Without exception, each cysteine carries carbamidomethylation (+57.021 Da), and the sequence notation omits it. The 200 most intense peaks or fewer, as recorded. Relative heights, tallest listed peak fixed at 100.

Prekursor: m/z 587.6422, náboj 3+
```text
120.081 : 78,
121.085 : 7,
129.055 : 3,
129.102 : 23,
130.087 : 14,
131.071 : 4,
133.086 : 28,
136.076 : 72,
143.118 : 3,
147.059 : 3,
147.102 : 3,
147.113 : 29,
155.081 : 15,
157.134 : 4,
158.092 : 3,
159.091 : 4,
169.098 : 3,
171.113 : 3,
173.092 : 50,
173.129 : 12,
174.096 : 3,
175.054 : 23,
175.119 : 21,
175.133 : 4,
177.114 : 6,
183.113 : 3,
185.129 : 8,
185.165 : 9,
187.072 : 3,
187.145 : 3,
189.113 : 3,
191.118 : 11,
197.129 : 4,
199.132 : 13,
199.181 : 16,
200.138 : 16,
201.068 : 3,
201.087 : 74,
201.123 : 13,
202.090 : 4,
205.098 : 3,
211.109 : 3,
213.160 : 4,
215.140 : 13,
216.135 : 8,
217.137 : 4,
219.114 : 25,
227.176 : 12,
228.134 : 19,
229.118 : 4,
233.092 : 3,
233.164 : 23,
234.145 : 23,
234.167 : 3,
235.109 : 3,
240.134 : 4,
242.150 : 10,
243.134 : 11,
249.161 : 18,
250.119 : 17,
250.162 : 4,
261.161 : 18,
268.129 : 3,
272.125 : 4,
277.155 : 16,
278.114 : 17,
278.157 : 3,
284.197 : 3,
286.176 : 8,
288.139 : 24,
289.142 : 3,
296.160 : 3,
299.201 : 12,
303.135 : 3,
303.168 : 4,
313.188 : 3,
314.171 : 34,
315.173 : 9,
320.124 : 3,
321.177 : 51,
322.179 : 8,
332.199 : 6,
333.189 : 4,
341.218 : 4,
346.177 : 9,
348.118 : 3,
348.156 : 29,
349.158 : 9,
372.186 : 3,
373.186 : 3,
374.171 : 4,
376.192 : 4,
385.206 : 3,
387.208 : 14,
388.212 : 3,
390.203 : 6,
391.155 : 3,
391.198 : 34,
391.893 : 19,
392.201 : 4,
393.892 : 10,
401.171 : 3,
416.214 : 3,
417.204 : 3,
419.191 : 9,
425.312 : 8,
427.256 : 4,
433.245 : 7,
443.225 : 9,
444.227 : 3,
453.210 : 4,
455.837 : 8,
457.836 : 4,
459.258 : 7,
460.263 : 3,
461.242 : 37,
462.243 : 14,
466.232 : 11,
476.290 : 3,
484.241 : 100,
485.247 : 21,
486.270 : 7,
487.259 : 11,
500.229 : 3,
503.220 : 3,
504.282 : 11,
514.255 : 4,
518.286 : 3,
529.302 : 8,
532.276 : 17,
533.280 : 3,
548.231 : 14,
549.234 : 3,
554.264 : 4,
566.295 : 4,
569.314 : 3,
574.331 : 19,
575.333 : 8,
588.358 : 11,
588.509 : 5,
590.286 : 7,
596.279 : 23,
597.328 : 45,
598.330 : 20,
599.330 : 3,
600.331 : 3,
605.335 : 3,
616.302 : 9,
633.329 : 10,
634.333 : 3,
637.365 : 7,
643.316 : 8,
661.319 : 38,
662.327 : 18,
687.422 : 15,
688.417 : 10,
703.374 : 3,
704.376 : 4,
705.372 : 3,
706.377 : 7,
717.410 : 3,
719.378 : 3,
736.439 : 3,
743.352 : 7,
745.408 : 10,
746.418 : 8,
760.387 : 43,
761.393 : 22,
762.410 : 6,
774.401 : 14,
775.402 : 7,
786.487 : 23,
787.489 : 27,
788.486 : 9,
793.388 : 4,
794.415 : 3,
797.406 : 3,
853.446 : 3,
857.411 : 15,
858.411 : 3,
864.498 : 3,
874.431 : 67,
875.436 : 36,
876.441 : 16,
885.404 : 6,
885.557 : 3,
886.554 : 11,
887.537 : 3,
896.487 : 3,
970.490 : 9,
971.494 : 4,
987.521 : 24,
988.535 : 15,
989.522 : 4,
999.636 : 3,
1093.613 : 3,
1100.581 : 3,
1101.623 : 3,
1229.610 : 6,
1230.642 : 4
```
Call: AEIFAEILNYIYSSK
Estimated confidence: secure, 99%
Competing matches: none found
Matched intensity: 65%
Bonds covered: 13 of 14
Organism: Homo sapiens
Marked peaks: y1 = 147.113; y2 = 234.145; y3 = 321.177; y4 = 484.241; y5 = 597.328; y6 = 760.387; y7 = 874.431; y8 = 987.521; b2 = 201.087; b3 = 314.171; b4 = 461.242; b5 = 532.276; b6 = 661.319; b7 = 774.401; y1-H2O = 129.102; y1-NH3 = 130.087; y2-H2O = 216.135; y3-H2O = 303.168; y4-H2O = 466.232; y6-NH3++ = 372.186; y7-NH3 = 857.411; y8-NH3 = 970.490; b3-H2O = 296.160; b4-H2O = 443.225; b6-H2O = 643.316; a2 = 173.092; a3 = 286.176; a4 = 433.245; a5 = 504.282; a6 = 633.329; internal-FA-CO = 191.118; internal-IL-CO = 199.181; internal-LN-CO = 200.138; internal-EI-CO = 215.140; internal-FA = 219.114; internal-IL = 227.176; internal-LN = 228.134; internal-IF-CO = 233.164; internal-EI = 243.134; internal-YI-CO = 249.161; internal-NY-CO = 250.119; internal-IF = 261.161; internal-YI = 277.155; internal-NY = 278.114; internal-IFA = 332.199; internal-ILN = 341.218; internal-FAE = 348.156; internal-EIF = 390.203; internal-LNY = 391.198; internal-AEIL = 427.256; internal-NYIY = 554.264; imm. F = 120.081; imm. Y = 136.076; imm. F iso1 = 121.085; a2 iso1 = 174.096; b2 iso1 = 202.090; internal-IF-CO iso1 = 234.167; internal-YI-CO iso1 = 250.162; internal-YI iso1 = 278.157; b3 iso1 = 315.173; y3 iso1 = 322.179; internal-FAE iso1 = 349.158; internal-LNY iso1 = 392.201; b4-H2O iso1 = 444.227; b4 iso1 = 462.243; y4 iso1 = 485.247; b5 iso1 = 533.280; y5 iso1 = 598.330; y5 iso2 = 599.330; a6 iso1 = 634.333; b6 iso1 = 662.327; y6 iso1 = 761.393; b7 iso1 = 775.402; y7-NH3 iso1 = 858.411; y7 iso1 = 875.436; y7 iso2 = 876.441; y8-NH3 iso1 = 971.494

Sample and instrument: Biological source: Homo sapiens. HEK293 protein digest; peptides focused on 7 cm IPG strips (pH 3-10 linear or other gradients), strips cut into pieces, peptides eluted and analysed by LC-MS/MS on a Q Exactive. Proteins were cut into peptides with trypsin. The technique used to fragment the peptides was HCD.